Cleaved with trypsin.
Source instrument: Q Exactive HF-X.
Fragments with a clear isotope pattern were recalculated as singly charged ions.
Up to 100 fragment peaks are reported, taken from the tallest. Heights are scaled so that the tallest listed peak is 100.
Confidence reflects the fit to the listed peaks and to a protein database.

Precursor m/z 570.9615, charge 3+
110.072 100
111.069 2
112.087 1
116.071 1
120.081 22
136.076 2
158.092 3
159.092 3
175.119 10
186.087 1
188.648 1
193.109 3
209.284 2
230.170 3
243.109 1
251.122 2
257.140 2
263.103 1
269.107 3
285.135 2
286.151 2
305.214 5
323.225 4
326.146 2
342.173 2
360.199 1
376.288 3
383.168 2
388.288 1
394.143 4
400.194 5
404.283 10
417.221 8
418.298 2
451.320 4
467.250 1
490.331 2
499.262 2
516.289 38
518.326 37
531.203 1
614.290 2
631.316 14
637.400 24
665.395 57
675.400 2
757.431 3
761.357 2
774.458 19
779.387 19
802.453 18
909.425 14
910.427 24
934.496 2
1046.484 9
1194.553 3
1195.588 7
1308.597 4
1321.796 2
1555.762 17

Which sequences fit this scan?
(+304.21)-VNFHMFDVGGQR, probability 0.99

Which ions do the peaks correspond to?
110.07,immonium H
112.09,immonium R-NH3
120.08,immonium F
158.09,y1-NH3
175.12,y1
186.09,internal GQ
243.11,internal GGQ
257.14,internal FH-CO
263.10,internal FD
269.11,internal HM
285.14,internal FH
286.15,y2-NH3
305.21,tag ion
360.20,y3
376.29,a1
394.14,internal MFD
400.19,y4-NH3
404.28,b1
417.22,y4
467.25,b5++
490.33,a2
499.26,y5-NH3
516.29,y5
518.33,b2
531.20,internal HMFD
614.29,y6-NH3
631.32,y6
637.40,a3
665.40,b3
761.36,y7-NH3
774.46,a4
802.45,b4
909.43,y8
1046.48,y9
1195.59,b7